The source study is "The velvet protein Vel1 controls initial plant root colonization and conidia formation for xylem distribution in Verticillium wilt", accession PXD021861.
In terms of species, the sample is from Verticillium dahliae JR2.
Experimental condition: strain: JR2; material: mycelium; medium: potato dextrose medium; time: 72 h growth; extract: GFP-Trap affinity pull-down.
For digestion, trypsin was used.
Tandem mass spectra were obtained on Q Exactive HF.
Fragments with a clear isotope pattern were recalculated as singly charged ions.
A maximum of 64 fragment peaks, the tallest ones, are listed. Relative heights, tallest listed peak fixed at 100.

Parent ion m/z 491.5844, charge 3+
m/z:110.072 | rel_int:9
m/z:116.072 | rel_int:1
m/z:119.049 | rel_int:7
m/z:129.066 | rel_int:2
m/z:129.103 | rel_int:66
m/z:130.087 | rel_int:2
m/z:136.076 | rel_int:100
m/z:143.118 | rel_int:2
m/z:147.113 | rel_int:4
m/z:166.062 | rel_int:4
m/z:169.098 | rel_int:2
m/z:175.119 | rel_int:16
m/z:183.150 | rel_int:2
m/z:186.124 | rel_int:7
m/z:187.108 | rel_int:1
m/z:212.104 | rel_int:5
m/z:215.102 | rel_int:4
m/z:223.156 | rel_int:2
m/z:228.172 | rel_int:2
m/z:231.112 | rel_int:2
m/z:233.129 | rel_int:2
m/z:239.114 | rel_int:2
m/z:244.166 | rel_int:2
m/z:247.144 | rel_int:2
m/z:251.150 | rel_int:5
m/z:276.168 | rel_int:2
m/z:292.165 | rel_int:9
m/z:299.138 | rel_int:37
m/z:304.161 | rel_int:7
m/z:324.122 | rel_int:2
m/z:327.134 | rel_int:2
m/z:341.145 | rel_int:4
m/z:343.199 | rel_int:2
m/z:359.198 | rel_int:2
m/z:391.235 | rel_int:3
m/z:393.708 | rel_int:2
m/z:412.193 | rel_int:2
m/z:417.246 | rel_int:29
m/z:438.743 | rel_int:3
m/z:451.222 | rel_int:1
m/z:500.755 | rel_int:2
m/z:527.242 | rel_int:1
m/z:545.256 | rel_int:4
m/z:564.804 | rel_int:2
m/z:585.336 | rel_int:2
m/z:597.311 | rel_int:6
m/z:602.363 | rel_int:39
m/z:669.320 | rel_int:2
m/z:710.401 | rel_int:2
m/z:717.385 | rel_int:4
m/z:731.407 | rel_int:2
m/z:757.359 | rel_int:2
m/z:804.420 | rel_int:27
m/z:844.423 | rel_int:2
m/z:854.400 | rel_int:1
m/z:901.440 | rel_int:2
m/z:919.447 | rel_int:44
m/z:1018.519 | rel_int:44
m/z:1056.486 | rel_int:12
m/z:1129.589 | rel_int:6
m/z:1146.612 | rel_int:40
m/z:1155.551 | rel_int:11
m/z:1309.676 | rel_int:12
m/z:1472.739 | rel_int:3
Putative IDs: {"YYKVDSDGKIER": 0.99}
PTMs: none | Molecular formula: C65H101N17O22 | Precursor error: +0.4 ppm | Intensity explained: 72% | Cleavages seen: 10 of 11 | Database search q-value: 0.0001 | Species: Verticillium dahliae | Neutral mass: 1471.731 Da | Stretches of unproven order: G8-K9
Explained peaks:
m/z:110.072 | rel_int:9 | ion:unassigned
m/z:116.072 | rel_int:1 | ion:unassigned
m/z:119.049 | rel_int:7 | ion:unassigned
m/z:129.066 | rel_int:2 | ion:unassigned
m/z:129.103 | rel_int:66 | ion:unassigned
m/z:130.087 | rel_int:2 | ion:unassigned
m/z:136.076 | rel_int:100 | ion:imm Y
m/z:143.118 | rel_int:2 | ion:unassigned
m/z:147.113 | rel_int:4 | ion:unassigned
m/z:166.062 | rel_int:4 | ion:unassigned
m/z:169.098 | rel_int:2 | ion:unassigned
m/z:175.119 | rel_int:16 | ion:y1
m/z:183.150 | rel_int:2 | ion:unassigned
m/z:186.124 | rel_int:7 | ion:int GK
m/z:187.108 | rel_int:1 | ion:int VD-28
m/z:212.104 | rel_int:5 | ion:unassigned
m/z:215.102 | rel_int:4 | ion:int VD
m/z:223.156 | rel_int:2 | ion:unassigned
m/z:228.172 | rel_int:2 | ion:int KV
m/z:231.112 | rel_int:2 | ion:unassigned
m/z:233.129 | rel_int:2 | ion:unassigned
m/z:239.114 | rel_int:2 | ion:unassigned
m/z:244.166 | rel_int:2 | ion:unassigned
m/z:247.144 | rel_int:2 | ion:unassigned
m/z:251.150 | rel_int:5 | ion:unassigned
m/z:276.168 | rel_int:2 | ion:unassigned
m/z:292.165 | rel_int:9 | ion:int YK
m/z:299.138 | rel_int:37 | ion:a2
m/z:304.161 | rel_int:7 | ion:y2
m/z:324.122 | rel_int:2 | ion:unassigned
m/z:327.134 | rel_int:2 | ion:b2
m/z:341.145 | rel_int:4 | ion:unassigned
m/z:343.199 | rel_int:2 | ion:int KVD
m/z:359.198 | rel_int:2 | ion:y6(2+)
m/z:391.235 | rel_int:3 | ion:int YKV
m/z:393.708 | rel_int:2 | ion:y7-18(2+)
m/z:412.193 | rel_int:2 | ion:unassigned
m/z:417.246 | rel_int:29 | ion:y3
m/z:438.743 | rel_int:3 | ion:unassigned
m/z:451.222 | rel_int:1 | ion:y8-18(2+)
m/z:500.755 | rel_int:2 | ion:y9-18(2+)
m/z:527.242 | rel_int:1 | ion:unassigned
m/z:545.256 | rel_int:4 | ion:unassigned
m/z:564.804 | rel_int:2 | ion:y10-18(2+)
m/z:585.336 | rel_int:2 | ion:y5-17
m/z:597.311 | rel_int:6 | ion:unassigned
m/z:602.363 | rel_int:39 | ion:y5
m/z:669.320 | rel_int:2 | ion:b5
m/z:710.401 | rel_int:2 | ion:unassigned
m/z:717.385 | rel_int:4 | ion:y6
m/z:731.407 | rel_int:2 | ion:unassigned
m/z:757.359 | rel_int:2 | ion:unassigned
m/z:804.420 | rel_int:27 | ion:y7
m/z:844.423 | rel_int:2 | ion:unassigned
m/z:854.400 | rel_int:1 | ion:unassigned
m/z:901.440 | rel_int:2 | ion:y8-18
m/z:919.447 | rel_int:44 | ion:y8
m/z:1018.519 | rel_int:44 | ion:y9
m/z:1056.486 | rel_int:12 | ion:unassigned
m/z:1129.589 | rel_int:6 | ion:y10-17
m/z:1146.612 | rel_int:40 | ion:y10
m/z:1155.551 | rel_int:11 | ion:unassigned
m/z:1309.676 | rel_int:12 | ion:y11
m/z:1472.739 | rel_int:3 | ion:precursor